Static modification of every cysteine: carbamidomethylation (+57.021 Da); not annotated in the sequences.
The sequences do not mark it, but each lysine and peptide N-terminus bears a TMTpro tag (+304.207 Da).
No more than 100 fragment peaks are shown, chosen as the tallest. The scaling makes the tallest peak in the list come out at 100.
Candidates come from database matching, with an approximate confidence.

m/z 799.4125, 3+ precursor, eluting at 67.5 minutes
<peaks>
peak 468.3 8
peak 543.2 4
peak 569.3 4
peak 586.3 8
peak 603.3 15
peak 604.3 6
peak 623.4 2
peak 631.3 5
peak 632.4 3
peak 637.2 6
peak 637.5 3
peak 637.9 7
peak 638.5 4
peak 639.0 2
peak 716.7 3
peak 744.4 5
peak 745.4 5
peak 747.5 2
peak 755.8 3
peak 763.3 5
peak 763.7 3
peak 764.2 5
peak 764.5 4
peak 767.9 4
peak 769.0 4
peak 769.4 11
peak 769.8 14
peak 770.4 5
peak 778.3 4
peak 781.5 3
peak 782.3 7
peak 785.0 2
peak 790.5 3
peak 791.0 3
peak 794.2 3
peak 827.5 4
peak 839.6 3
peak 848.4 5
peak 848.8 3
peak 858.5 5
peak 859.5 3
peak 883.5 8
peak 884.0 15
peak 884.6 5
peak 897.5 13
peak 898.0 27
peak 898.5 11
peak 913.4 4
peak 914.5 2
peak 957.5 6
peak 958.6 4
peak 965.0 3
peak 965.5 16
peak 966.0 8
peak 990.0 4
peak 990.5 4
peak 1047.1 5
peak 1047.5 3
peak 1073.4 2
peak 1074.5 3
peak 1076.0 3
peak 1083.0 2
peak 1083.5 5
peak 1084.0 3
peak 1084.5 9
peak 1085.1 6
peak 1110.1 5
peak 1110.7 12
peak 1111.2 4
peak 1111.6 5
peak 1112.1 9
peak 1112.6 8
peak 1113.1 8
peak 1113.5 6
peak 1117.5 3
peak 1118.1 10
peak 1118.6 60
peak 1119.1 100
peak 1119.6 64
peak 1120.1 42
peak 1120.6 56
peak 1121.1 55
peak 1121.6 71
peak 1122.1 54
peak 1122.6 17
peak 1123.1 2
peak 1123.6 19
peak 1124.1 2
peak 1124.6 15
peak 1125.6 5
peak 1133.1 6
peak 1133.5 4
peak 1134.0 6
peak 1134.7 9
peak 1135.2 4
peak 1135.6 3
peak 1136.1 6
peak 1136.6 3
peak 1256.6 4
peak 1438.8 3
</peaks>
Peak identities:
603.3: y5
913.4: y8 +NPV
1123.6: y10 +PL
769.8: y13++ +VCR
468.3: b1 +Y
631.3: b2 +Y
744.4: b3 +I
858.5: b4 +N
957.5: b5 +V
1117.5: b6 +C
897.5: b12++
586.3: y5-NH3
966.0: b14-NH3++ or b14-H2O++
604.3: y5 iso1
859.5: b4 iso1
914.5: y8 iso1
958.6: b5 iso1
Candidate peptides:
  YYINVCRPLNPVPGCNR, 0.90
Chemical formula: C99[13C]7H167N29[15N]2O28S2; Error: -2.4 ppm; Explained intensity: 12%; Bonds covered: 9 of 16; Source protein: Cation-independent mannose-6-phosphate receptor (IGF2R, P11717); Location: 809-825; Order not shown by the fragments: P8-L9, N10-V12, P13-R17

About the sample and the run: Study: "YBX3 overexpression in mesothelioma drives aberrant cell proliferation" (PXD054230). Biological source: Homo sapiens. Sample conditions: material: cultured cells; mixed conditions: mesothelioma patient-derived cell lines 7T, 8T, 13T and healthy primary control cells. Cleavage enzyme: trypsin. Instrument = Orbitrap Fusion Lumos; fragmentation = CID. Low-resolution MS/MS; allow 0.5 m/z on fragment masses.